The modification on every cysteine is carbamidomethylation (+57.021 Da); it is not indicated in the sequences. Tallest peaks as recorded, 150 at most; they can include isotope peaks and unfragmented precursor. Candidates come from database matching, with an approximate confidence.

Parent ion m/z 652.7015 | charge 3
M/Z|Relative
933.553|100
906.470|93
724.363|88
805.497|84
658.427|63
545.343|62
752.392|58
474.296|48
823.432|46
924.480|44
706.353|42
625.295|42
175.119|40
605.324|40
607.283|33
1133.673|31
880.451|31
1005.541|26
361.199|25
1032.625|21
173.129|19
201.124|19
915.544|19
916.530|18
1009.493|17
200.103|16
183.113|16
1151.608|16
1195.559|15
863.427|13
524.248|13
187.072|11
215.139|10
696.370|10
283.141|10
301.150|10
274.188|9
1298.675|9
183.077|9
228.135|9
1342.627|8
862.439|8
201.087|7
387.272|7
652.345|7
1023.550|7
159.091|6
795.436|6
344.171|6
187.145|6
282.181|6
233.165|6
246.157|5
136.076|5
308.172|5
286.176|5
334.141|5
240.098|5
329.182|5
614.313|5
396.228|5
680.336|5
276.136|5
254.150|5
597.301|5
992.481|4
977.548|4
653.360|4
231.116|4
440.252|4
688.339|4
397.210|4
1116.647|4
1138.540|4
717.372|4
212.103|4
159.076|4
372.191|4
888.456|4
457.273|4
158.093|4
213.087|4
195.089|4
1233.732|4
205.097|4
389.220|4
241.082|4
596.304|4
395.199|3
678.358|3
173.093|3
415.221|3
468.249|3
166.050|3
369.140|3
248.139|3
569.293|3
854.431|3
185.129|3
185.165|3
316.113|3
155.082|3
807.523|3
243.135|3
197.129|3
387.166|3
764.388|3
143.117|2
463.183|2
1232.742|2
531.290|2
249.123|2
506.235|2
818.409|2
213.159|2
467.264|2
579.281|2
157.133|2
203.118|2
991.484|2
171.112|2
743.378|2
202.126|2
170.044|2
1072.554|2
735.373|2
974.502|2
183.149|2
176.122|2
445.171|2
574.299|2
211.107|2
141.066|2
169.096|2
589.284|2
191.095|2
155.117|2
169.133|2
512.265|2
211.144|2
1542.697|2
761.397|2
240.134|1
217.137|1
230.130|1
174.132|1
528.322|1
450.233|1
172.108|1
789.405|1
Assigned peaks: 175.119 = y1 +R; 274.188 = y2 +V; 387.272 = y3 +L; 545.343 = y5 +AS; 658.427 = y6 +L; 805.497 = y7 +F; 933.553 = y8 +Q; 1032.625 = y9 +V; 1133.673 = y10 +T; 1232.742 = y11 +V; 195.089 = b2 +HG; 308.172 = b3 +L; 524.248 = b5 +SE; 625.295 = b6 +T; 724.363 = b7 +V; 823.432 = b8 +V; 924.480 = b9 +T; 1023.550 = b10 +V; 1151.608 = b11 +Q; 1298.675 = b12 +F; 158.093 = y1-NH3; 457.273 = y4-NH3; 915.544 = y8-H2O; 916.530 = y8-NH3; 1116.647 = y10-NH3; 506.235 = b5-H2O; 607.283 = b6-H2O; 706.353 = b7-H2O; 906.470 = b9-H2O; 1005.541 = b10-H2O; 597.301 = a6; 696.370 = a7; 795.436 = a8; 141.066 = internal-AS-H2O; 143.117 = internal-GL-CO; 157.133 = internal-LA-CO; 159.076 = internal-AS; 171.112 = internal-GL; 173.129 = internal-LS-CO; 183.113 = internal-LS-H2O; 185.129 = internal-LA; 185.165 = internal-LV-CO; 201.124 = internal-LS; 213.159 = internal-LV; 228.135 = internal-VQ; 248.139 = internal-QF-CO; 276.136 = internal-QF; 329.182 = internal-TVQ; 389.220 = internal-QFL; 174.132 = internal-LS-CO iso1; 176.122 = y1 iso1; 202.126 = internal-LS iso1
Possible sequences:
1) HGLSETVVTVQFLASLVR - 99%
Mods: none | Molecular formula: C88H146N24O26 | Mass error: -0.7 ppm | Intensity explained: 64% | Species: Streptomyces rimosus | Neutral mass: 1955.083 Da | Stretches of unproven order: H1-G2, S4-E5, A14-S15

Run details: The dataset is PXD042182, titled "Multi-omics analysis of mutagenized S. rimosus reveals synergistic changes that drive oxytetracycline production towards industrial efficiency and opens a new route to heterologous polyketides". Source species: Streptomyces rimosus subsp. rimosus. Sample details: material: cells. Enzyme: trypsin. Which instrument? Q Exactive HF. Peaks come from MaxQuant's processed lists, in which most multiply charged fragments are given as 1+.